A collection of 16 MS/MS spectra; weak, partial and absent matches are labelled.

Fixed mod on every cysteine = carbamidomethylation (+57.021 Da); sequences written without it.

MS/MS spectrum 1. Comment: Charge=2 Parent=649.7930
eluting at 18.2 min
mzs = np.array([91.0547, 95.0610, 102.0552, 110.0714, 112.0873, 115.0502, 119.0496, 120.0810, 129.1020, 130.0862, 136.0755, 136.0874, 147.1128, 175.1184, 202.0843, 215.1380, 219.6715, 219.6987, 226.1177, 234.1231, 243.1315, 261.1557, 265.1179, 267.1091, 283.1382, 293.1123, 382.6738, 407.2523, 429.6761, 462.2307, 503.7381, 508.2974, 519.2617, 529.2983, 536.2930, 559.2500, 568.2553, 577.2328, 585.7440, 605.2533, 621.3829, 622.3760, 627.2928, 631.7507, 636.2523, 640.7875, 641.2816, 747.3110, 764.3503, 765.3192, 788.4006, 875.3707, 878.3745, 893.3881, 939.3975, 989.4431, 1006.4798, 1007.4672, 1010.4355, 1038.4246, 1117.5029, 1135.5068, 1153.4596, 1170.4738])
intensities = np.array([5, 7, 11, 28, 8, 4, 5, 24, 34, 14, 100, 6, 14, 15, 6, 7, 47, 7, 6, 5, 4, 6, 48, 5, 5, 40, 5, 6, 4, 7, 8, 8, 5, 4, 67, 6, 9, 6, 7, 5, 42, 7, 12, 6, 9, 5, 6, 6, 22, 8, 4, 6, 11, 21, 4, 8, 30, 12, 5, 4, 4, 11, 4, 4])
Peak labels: no ion series assigned
Rank 1: no peptide assigned
Neutral mass: 1297.571 Da

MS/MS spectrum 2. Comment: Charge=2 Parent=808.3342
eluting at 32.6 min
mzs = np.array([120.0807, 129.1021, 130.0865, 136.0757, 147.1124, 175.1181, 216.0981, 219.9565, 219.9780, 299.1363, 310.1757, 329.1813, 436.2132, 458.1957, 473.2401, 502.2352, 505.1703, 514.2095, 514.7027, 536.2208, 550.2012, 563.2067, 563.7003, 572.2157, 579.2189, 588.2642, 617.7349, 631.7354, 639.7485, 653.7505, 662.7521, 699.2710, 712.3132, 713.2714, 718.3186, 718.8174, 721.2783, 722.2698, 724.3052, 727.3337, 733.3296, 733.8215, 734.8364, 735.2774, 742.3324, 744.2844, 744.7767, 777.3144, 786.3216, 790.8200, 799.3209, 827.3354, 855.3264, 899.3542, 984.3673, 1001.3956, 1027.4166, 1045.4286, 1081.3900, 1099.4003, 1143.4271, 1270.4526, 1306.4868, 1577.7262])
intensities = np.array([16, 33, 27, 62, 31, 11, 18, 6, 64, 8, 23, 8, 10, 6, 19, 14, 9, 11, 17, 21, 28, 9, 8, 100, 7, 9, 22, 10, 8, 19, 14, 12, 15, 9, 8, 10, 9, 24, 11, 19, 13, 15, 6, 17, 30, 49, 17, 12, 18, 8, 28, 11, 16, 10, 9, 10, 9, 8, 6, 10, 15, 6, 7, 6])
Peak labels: 147.11 [y1]; 310.18 [y2]; 473.24 [y3]; 588.26 [y4]; 216.10 [b2]; 329.18 [b3]; 899.35 [b7]; 1143.43 [b9]; 1306.49 [b10]; 129.10 [y1-H2O]; 130.09 [y1-NH3]; 1270.45 [y9-NH3]; 799.32 [precursor-H2O 2+]; 120.08 [immonium F]; 136.08 [immonium Y]
Rank 1: TNLQQEFEDYYK with a calcium ion in place of two protons (+37.947 Da); the site is not settled
How sure: 90%
Protein: Ubiquitin-like protein, putative (PF3D7_0922100, Q8I2T2); Neutral mass: 1614.654 Da

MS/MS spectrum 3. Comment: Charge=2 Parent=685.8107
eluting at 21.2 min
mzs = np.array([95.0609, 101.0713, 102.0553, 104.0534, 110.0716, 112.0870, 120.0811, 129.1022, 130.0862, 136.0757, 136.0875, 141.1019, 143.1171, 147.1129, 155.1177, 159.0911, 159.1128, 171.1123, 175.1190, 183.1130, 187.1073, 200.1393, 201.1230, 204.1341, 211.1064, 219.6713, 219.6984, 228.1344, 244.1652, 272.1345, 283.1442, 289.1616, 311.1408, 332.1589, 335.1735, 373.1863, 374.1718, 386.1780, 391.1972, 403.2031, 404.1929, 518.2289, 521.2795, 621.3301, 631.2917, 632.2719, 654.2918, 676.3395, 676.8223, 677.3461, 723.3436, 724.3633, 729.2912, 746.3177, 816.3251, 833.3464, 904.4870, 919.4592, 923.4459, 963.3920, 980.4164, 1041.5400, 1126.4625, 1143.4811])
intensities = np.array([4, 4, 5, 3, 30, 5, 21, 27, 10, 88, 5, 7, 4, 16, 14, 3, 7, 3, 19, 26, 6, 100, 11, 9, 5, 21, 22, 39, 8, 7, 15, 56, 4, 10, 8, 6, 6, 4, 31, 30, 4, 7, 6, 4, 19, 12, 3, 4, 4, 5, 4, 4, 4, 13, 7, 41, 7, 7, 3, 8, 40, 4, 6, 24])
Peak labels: 175.12 [y1]; 289.16 [y2]; 403.20 [y3]; 518.23 [y4]; 632.27 [y5]; 746.32 [y6]; 833.35 [y7]; 980.42 [y8]; 1143.48 [y9]; 228.13 [b2]; 391.20 [b3]; 272.13 [y2-NH3]; 386.18 [y3-NH3]; 729.29 [y6-NH3]; 816.33 [y7-NH3]; 963.39 [y8-NH3]; 1126.46 [y9-NH3]; 211.11 [b2-NH3]; 373.19 [b3-H2O]; 374.17 [b3-NH3]; 200.14 [a2]; 283.14 [int. YF-CO]; 311.14 [int. YF]; 112.09 [immonium R-NH3]; 120.08 [immonium F]; 136.08 [immonium Y]
Rank 1: NLYFSNNN[Deamidated]NNR
How sure: 60%
Close rivals: NLYFSNNNN[Deamidated]NR [40%]
Protein: Ubiquitin-like protein, putative (PF3D7_0922100, Q8I2T2); Neutral mass: 1369.607 Da

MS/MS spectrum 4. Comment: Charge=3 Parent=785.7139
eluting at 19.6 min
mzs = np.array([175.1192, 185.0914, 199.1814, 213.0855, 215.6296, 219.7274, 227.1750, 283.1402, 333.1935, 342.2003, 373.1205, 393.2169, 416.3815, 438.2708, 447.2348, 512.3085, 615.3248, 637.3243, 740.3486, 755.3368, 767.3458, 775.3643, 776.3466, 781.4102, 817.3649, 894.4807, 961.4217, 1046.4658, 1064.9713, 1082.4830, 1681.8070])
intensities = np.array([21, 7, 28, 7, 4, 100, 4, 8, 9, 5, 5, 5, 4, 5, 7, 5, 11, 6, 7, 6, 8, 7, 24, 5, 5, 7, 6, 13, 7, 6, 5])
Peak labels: 333.19 [y2]; 447.23 [y3]; 615.32 [y5]; 775.36 [y6]; 1046.47 [y9]; 227.18 [b2]; 342.20 [b3]; 512.31 [b5]; 199.18 [a2]; 283.14 [int. PAN]
Rank 1: IIDAVQHHEQHGDVCPANWK isolated at M+1
How sure: 85%
Close rivals: another sequence or form [15%]
Modifications: only the fixed ones; Formula: C102H152N32O31S; Theoretical neutral mass: 2353.1022 Da; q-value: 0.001; Protein: 2-Cys peroxiredoxin (tpx1, Q9N699); Neutral mass: 2354.120 Da (M+1 peak)

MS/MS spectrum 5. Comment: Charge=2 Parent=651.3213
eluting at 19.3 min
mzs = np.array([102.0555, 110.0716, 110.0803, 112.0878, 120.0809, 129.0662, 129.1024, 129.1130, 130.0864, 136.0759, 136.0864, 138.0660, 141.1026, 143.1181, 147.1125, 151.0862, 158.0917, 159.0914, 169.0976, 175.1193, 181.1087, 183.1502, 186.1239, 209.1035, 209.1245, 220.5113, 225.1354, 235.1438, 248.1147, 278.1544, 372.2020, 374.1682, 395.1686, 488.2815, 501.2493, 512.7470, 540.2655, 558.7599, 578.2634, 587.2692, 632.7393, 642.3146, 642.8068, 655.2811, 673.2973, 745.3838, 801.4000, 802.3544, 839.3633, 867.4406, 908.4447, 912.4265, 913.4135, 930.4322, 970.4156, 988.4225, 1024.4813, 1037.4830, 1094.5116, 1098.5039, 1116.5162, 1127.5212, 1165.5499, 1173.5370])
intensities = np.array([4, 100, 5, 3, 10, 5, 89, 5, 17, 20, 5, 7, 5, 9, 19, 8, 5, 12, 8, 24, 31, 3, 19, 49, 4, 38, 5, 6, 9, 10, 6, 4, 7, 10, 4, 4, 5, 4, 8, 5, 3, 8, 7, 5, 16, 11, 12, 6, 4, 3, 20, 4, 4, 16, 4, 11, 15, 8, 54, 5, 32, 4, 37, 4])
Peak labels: 147.11 [y1]; 278.15 [y2]; 673.30 [y5]; 801.40 [y6]; 930.43 [y7]; 1116.52 [y8]; 558.76 [y8 2+]; 186.12 [b2]; 372.20 [b3]; 501.25 [b4]; 1024.48 [b8]; 512.75 [b8 2+]; 578.26 [b9 2+]; 129.10 [y1-H2O]; 130.09 [y1-NH3]; 655.28 [y5-H2O]; 912.43 [y7-H2O]; 913.41 [y7-NH3]; 1098.50 [y8-H2O]; 169.10 [b2-NH3]; 642.31 [precursor-H2O 2+]; 642.81 [precursor-NH3 2+]; 102.06 [immonium E]; 120.08 [immonium F]; 159.09 [immonium W]
Rank 1: GKWEKPFEMK + a sodium ion in place of a proton (+21.982 Da) (site open)
How sure: 90%
Protein: Alpha-1-antiproteinase (SERPINA1, P34955); Neutral mass: 1300.628 Da

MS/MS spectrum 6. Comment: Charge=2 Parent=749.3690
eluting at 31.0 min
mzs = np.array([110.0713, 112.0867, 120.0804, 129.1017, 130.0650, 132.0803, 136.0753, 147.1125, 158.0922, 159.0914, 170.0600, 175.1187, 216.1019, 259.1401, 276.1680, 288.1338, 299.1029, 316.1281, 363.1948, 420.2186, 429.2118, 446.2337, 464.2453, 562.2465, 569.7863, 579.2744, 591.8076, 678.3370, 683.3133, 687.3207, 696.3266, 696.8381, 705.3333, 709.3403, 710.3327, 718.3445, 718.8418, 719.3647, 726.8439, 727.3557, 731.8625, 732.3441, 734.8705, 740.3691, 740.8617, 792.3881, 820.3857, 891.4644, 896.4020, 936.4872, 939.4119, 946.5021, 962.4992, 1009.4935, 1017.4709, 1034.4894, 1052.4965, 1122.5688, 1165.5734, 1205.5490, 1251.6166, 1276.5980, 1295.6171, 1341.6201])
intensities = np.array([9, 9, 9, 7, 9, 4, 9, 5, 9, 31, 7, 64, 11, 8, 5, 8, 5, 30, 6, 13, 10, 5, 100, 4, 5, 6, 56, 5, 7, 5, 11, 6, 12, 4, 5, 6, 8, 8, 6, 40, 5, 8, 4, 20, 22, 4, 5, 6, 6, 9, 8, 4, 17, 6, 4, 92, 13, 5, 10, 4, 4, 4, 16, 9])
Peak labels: no ion series assigned
Rank 1: unassigned
Neutral mass: 1496.723 Da

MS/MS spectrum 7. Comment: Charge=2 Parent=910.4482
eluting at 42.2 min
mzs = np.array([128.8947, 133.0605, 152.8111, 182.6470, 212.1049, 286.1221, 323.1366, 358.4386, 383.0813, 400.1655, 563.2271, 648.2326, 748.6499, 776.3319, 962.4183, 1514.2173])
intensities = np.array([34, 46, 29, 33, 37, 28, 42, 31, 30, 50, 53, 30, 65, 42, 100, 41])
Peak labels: 133.06 [y1]; 286.12 [b2]; 400.17 [b3]; 563.23 [b4]; 776.33 [b6]; 962.42 [b7]
Rank 1: [Delta:H(2)C(2)]-VCNYVNWIQQTIAAN
How sure: 40%
Close rivals: another sequence or form [60%]
Neutral mass: 1818.882 Da

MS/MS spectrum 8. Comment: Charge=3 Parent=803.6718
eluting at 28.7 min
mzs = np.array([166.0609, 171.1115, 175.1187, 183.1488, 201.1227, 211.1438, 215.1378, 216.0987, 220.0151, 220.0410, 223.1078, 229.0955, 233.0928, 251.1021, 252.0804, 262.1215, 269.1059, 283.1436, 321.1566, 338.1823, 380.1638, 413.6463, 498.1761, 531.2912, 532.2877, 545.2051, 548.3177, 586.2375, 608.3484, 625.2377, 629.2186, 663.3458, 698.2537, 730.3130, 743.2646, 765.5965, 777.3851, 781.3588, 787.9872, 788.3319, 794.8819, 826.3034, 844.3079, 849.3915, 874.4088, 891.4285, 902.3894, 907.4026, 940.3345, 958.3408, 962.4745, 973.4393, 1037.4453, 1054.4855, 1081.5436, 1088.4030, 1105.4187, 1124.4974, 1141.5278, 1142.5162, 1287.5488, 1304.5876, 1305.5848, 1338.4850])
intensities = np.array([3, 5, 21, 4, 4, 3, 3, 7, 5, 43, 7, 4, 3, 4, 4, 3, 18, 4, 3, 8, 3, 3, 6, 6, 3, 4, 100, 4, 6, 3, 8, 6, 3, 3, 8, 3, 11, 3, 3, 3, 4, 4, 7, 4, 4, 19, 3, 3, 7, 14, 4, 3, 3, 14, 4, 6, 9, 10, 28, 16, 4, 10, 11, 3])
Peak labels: 175.12 [y1]; 338.18 [y2]; 548.32 [y4]; 663.35 [y5]; 777.39 [y6]; 891.43 [y7]; 1054.49 [y8]; 1141.53 [y9]; 1304.59 [y10]; 269.11 [b2]; 498.18 [b4]; 629.22 [b5]; 743.26 [b6]; 844.31 [b7]; 958.34 [b8]; 1105.42 [b9]; 321.16 [y2-NH3]; 531.29 [y4-NH3]; 874.41 [y7-NH3]; 1124.50 [y9-NH3]; 826.30 [b7-H2O]; 940.33 [b8-H2O]; 1338.49 [b11-NH3]; 183.15 [int. PI-CO]; 211.14 [int. PI]; 216.10 [int. NT]; 223.11 [int. YS-CO]; 233.09 [int. YS-H2O]; 251.10 [int. YS]; 1305.58 [y10 isotope]
Rank 1: MHNN[Deamidated]MNTNFYSYNNDPIYR
How sure: 55%
Close rivals: MHN[Deamidated]NMNTNFYSYNNDPIYR [40%]
Protein: Ubiquitin-like protein, putative (PF3D7_0922100, Q8I2T2); Neutral mass: 2407.994 Da

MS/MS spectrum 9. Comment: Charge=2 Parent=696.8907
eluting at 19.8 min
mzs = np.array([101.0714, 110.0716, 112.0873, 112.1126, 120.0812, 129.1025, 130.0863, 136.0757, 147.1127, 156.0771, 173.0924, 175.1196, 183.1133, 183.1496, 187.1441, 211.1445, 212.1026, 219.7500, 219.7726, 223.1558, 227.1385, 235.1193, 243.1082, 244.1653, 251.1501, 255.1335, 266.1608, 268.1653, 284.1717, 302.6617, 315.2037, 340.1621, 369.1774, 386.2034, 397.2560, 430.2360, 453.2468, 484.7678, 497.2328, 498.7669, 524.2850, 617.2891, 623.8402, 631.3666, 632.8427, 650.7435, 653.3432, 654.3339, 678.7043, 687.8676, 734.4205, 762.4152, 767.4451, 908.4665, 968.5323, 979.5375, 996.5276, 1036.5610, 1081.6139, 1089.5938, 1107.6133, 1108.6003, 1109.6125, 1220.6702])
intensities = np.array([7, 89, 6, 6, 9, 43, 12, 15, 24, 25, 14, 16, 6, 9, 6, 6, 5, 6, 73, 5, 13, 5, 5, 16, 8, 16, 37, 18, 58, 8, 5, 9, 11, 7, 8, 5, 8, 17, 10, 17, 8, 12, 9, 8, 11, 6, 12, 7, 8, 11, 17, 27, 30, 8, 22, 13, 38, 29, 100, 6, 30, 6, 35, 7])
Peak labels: no ion series assigned
Rank 1: no peptide assigned
Neutral mass: 1391.767 Da

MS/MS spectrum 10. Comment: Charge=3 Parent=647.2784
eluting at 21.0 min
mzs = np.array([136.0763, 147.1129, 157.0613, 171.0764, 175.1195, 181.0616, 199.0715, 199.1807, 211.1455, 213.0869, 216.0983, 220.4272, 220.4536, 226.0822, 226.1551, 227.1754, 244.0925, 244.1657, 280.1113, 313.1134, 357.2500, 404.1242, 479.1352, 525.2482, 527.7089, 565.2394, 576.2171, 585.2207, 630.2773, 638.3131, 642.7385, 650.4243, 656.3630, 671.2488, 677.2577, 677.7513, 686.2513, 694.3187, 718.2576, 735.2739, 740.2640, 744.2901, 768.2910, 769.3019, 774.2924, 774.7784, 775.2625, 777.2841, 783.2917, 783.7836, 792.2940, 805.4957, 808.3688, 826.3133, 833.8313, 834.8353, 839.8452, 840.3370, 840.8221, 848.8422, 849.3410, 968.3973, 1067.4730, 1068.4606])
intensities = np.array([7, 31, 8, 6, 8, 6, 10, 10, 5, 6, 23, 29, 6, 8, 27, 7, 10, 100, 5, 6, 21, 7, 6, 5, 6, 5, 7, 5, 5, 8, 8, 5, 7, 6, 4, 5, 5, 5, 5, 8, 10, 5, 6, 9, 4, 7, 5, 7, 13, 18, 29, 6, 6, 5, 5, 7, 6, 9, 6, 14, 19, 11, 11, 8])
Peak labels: no ion series assigned
Rank 1: unidentified
Neutral mass: 1938.813 Da

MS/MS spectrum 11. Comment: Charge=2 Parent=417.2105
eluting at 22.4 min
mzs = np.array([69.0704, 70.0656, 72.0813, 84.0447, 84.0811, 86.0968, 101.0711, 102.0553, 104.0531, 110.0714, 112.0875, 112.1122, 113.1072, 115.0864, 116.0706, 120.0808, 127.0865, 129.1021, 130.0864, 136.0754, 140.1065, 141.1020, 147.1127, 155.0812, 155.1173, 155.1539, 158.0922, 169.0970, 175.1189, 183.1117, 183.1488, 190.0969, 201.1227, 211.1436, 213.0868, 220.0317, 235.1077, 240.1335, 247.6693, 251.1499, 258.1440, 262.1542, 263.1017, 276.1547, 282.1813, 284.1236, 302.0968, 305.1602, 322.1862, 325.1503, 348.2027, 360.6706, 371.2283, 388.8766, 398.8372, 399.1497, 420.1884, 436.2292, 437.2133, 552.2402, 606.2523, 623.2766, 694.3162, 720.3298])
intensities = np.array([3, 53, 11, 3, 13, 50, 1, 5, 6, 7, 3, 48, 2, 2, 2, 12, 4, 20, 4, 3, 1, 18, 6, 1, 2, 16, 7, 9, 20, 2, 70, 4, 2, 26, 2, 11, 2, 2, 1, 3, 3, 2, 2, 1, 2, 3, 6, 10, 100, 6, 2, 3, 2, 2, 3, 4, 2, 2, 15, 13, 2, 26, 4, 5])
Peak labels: 175.12 [y1]; 322.19 [y2]; 437.21 [y3]; 552.24 [y4]; 623.28 [y5]; 694.32 [y6]; 140.11 [b1]; 211.14 [b2]; 282.18 [b3]; 158.09 [y1-NH3]; 305.16 [y2-NH3]; 420.19 [y3-NH3]; 606.25 [y5-NH3]; 112.11 [a1]; 183.15 [a2]; 235.11 [int. DF-CO]; 263.10 [int. DF]; 302.10 [int. ADD]; 86.10 [immonium L/I]; 112.09 [immonium R-NH3]; 120.08 [immonium F]
Rank 1: [Delta:H(2)C(2)]-LAADDFR
How sure: 85%
Close rivals: another sequence or form [15%]
Modifications: an acetaldehyde adduct on the N-terminus; Theoretical neutral mass: 832.4079 Da; Error: -1.8 ppm; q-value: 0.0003; Neutral mass: 832.406 Da

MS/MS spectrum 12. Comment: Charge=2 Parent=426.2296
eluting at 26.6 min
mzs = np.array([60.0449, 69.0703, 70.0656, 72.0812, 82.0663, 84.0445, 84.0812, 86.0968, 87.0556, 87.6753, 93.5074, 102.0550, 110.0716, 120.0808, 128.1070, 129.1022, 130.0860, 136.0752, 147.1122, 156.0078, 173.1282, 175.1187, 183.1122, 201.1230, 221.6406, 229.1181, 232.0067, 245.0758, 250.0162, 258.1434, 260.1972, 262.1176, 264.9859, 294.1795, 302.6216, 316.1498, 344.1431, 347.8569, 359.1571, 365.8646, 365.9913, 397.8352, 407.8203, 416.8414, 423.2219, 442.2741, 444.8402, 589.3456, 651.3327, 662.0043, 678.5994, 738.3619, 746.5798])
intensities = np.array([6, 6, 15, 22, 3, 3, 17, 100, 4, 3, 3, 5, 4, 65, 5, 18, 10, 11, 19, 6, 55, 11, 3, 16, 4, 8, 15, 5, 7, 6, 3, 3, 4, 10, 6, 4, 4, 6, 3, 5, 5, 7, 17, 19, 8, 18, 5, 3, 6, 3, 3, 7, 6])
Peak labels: 147.11 [y1]; 294.18 [y2]; 423.22 [y3]; 651.33 [y5]; 738.36 [y6]; 201.12 [b2]; 316.15 [b3]; 129.10 [y1-H2O]; 130.09 [y1-NH3]; 183.11 [b2-H2O]; 173.13 [a2]; 229.12 [int. N[Deamidated]L]; 60.04 [immonium S]; 84.04 [immonium E-H2O]; 84.08 [immonium K-NH3]; 86.10 [immonium L/I]; 102.06 [immonium E]; 120.08 [immonium F]
Rank 1: LSN[Deamidated]LEFK
How sure: 65%
Close rivals: ISLDEFK [30%]
Neutral mass: 850.445 Da

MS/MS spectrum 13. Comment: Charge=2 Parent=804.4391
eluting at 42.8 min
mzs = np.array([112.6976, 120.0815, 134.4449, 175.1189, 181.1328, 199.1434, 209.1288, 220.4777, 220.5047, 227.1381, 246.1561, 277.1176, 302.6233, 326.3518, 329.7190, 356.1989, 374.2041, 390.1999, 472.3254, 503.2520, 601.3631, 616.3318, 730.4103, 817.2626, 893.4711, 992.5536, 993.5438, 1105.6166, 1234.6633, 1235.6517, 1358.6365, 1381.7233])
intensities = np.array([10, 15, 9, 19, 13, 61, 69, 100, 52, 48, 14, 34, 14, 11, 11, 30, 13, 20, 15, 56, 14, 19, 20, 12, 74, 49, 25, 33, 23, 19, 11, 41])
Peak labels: 175.12 [y1]; 246.16 [y2]; 472.33 [y4]; 601.36 [y5]; 730.41 [y6]; 893.47 [y7]; 992.55 [y8]; 1105.62 [y9]; 1234.66 [y10]; 1381.72 [y11]; 227.14 [b2]; 374.20 [b3]; 503.25 [b4]; 616.33 [b5]; 209.13 [b2-H2O]; 356.20 [b3-H2O]; 199.14 [a2]; 277.12 [int. FE]; 390.20 [int. FEL]; 120.08 [immonium F]
Rank 1: [Delta:H(2)C(2)]-VTFELVYEELLAR
How sure: 85%
Close rivals: another sequence or form [15%]
Modifications: an acetaldehyde adduct on the N-terminus; Theoretical neutral mass: 1606.8607 Da; Error: +1.9 ppm; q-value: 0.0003; Protein: Inter-alpha-trypsin inhibitor heavy chain H4 (ITIH4, Q3T052); Neutral mass: 1606.864 Da

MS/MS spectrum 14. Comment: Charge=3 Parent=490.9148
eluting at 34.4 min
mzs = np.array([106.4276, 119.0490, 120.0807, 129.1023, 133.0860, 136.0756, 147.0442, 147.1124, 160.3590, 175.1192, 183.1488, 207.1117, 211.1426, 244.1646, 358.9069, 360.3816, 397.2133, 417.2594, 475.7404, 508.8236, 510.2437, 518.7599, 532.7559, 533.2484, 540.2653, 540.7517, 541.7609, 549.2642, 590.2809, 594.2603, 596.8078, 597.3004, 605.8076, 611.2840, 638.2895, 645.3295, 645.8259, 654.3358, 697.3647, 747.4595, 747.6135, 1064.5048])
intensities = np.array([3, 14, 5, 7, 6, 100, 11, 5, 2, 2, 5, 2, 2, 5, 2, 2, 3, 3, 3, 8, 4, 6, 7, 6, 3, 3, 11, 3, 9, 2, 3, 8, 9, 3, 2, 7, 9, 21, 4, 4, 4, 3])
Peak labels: 147.11 [y1]; 244.16 [y2]; 549.26 [y9 2+]; 605.81 [y10 2+]; 654.34 [y11 2+]; 129.10 [y1-H2O]; 540.27 [y9-H2O 2+]; 540.75 [y9-NH3 2+]; 596.81 [y10-H2O 2+]; 597.30 [y10-NH3 2+]; 645.33 [y11-H2O 2+]; 645.83 [y11-NH3 2+]; 183.15 [int. PL-CO]; 211.14 [int. PL]; 120.08 [immonium F]; 136.08 [immonium Y]
Rank 1: YPLNVFVLENPK plus a calcium ion in place of two protons (+37.947 Da), site not determined
How sure: 90%
Protein: Exported protein 3 (PF3D7_1024800, Q8IJF6); Neutral mass: 1469.723 Da

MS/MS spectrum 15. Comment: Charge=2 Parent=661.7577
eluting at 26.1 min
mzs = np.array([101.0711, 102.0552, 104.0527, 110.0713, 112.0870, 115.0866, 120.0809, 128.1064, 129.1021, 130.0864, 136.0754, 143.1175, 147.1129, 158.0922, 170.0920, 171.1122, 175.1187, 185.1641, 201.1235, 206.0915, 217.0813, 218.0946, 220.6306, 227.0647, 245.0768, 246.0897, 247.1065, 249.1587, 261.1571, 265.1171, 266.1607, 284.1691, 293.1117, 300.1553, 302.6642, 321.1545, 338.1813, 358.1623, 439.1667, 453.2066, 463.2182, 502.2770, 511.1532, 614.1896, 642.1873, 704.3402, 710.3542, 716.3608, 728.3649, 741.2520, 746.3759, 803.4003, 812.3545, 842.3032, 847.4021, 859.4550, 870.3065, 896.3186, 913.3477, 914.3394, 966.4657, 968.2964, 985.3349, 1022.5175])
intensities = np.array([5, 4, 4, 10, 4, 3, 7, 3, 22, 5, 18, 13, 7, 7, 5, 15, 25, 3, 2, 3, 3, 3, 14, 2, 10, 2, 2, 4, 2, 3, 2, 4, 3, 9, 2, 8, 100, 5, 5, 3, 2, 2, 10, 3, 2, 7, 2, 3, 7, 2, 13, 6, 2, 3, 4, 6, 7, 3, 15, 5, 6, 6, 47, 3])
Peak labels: 175.12 [y1]; 338.18 [y2]; 453.21 [y3]; 812.35 [y6]; 246.09 [b2]; 511.15 [b4]; 642.19 [b5]; 870.31 [b7]; 985.33 [b8]; 158.09 [y1-NH3]; 321.15 [y2-NH3]; 968.30 [b8-NH3]; 218.09 [a2]; 217.08 [int. ED-CO]; 227.06 [int. ED-H2O]; 245.08 [int. ED]; 101.07 [immonium Q]; 102.06 [immonium E]; 104.05 [immonium M]; 112.09 [immonium R-NH3]; 136.08 [immonium Y]
Rank 1: NMQDMVEDYR with a sodium ion in place of a proton (+21.982 Da); the site is not settled
How sure: 90%
Protein: Keratin, type II cytoskeletal 1 (KRT1, P04264); Neutral mass: 1321.501 Da

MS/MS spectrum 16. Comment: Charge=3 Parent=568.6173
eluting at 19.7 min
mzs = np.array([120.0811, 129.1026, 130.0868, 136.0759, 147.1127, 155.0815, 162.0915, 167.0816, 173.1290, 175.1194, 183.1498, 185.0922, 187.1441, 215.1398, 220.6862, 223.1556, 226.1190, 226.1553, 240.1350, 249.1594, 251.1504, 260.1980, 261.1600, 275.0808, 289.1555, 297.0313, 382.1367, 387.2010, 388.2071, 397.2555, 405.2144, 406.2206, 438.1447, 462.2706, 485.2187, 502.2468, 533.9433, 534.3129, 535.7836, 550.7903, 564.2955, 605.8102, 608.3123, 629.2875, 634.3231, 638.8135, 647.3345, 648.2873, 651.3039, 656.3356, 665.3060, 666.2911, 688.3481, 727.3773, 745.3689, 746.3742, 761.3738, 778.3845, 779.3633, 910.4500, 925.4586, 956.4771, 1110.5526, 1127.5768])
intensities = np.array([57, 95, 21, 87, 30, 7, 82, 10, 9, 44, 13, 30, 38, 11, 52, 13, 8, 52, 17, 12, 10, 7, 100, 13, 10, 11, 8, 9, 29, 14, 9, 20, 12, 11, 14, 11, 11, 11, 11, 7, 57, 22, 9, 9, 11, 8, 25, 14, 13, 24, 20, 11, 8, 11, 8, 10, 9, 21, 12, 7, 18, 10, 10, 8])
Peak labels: 147.11 [y1]; 260.20 [y2]; 397.26 [y3]; 534.31 [y4]; 388.21 [b3]; 502.25 [b4]; 665.31 [b5]; 778.38 [b6]; 925.46 [b7]; 129.10 [y1-H2O]; 130.09 [y1-NH3]; 779.36 [y12-NH3 2+]; 485.22 [b4-NH3]; 648.29 [b5-NH3]; 761.37 [b6-NH3]; 382.14 [int. DEH]; 438.14 [int. CNY]; 120.08 [immonium F]; 136.08 [immonium Y]
Rank 1: KVCNYLFDEHHLK isolated at M+1
How sure: 99%
Modifications: only the fixed ones; Formula: C77H115N21O21S; Theoretical neutral mass: 1701.8297 Da; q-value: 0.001; Protein: WD repeat-containing protein, putative (PF3D7_1410300, Q8ILZ2); Neutral mass: 1702.830 Da (M+1 peak)

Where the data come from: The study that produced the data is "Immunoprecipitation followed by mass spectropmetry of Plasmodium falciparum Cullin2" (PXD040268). Organism of origin: Plasmodium falciparum 3D7. Sample conditions: material: asexual blood-stage parasites (saponin-isolated); genotype: PfCullin-2-cDDHA knock-in (HA-tagged); treatment: bait PfCullin-2-HA; extract: anti-HA immunoprecipitate. enzyme=trypsin. Note that the data were acquired on Q Exactive HF with HCD fragmentation.